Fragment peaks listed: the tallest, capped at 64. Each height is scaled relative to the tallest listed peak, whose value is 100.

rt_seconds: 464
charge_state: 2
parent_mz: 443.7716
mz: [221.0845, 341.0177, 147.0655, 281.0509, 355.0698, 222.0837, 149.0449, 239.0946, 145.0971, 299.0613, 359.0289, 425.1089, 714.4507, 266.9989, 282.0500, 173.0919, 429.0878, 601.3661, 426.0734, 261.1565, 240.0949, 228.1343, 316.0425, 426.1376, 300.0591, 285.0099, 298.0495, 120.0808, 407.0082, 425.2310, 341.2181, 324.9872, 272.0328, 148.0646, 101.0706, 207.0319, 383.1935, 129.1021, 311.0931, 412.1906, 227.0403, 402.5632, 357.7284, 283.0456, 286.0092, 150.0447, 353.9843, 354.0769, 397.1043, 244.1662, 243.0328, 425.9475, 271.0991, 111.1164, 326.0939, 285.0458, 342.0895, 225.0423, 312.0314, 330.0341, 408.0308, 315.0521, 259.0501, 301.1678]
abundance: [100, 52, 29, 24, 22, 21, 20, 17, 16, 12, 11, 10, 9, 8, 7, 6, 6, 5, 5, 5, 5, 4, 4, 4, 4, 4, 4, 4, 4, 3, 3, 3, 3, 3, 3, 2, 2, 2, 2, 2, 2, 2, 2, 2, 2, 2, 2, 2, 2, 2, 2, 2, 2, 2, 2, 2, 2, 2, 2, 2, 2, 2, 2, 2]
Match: TAINILNK (confidence 0.50)
Annotated peaks: 261.16 y2 +NK | 244.17 y4++ +IL | 601.37 y5 +N | 714.45 y6 +I | 357.73 y6++ | 173.09 b2 +TA | 129.10 y1-H2O | 383.19 b4-NH3 | 145.10 a2

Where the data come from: The sample is from Drosophila melanogaster. Sample details: material: cells. For digestion, trypsin was used. Run on Q Exactive HF, fragmented with HCD.